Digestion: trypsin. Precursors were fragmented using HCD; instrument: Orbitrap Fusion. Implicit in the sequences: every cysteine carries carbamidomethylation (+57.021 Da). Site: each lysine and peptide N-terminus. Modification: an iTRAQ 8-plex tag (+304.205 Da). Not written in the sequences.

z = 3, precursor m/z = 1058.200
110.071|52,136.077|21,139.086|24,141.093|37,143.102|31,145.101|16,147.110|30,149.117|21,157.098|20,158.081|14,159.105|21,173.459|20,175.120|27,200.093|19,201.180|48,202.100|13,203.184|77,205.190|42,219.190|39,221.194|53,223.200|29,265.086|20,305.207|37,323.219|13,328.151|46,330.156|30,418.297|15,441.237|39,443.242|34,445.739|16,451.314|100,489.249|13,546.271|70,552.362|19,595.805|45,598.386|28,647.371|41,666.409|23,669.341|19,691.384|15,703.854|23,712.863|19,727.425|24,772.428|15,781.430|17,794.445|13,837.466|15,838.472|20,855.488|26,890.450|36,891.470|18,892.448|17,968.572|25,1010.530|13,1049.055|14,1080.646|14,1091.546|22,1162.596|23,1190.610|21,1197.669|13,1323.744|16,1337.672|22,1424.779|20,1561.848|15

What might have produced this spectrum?
RADGAN(+0.98)SNVFSM(+15.99)FEQTQIQEFK (prob. 95%)

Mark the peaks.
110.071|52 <?>,136.077|21 <?>,139.086|24 <?>,141.093|37 <?>,143.102|31 <?>,145.101|16 <?>,147.110|30 <?>,149.117|21 <?>,157.098|20 <?>,158.081|14 <?>,159.105|21 <?>,173.459|20 <?>,175.120|27 <?>,200.093|19 <?>,201.180|48 <?>,202.100|13 <?>,203.184|77 <?>,205.190|42 <?>,219.190|39 <?>,221.194|53 <?>,223.200|29 <?>,265.086|20 <?>,305.207|37 <?>,323.219|13 <?>,328.151|46 <?>,330.156|30 <?>,418.297|15 <?>,441.237|39 <?>,443.242|34 <?>,445.739|16 <b6^2>,451.314|100 <y1>,489.249|13 <b7^2>,546.271|70 <b8^2>,552.362|19 <?>,595.805|45 <b9^2>,598.386|28 <y2>,647.371|41 <b3>,666.409|23 <?>,669.341|19 <b10^2>,691.384|15 <?>,703.854|23 <b11-H2O^2>,712.863|19 <b11^2>,727.425|24 <y3>,772.428|15 <?>,781.430|17 <?>,794.445|13 <?>,837.466|15 <y4-H2O>,838.472|20 <y4-NH3>,855.488|26 <y4>,890.450|36 <b6>,891.470|18 <?>,892.448|17 <?>,968.572|25 <y5>,1010.530|13 <?>,1049.055|14 <?>,1080.646|14 <?>,1091.546|22 <b8>,1162.596|23 <?>,1190.610|21 <b9>,1197.669|13 <y7>,1323.744|16 <?>,1337.672|22 <b10>,1424.779|20 <?>,1561.848|15 <?>

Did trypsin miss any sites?
The sequence shows 1: after R1.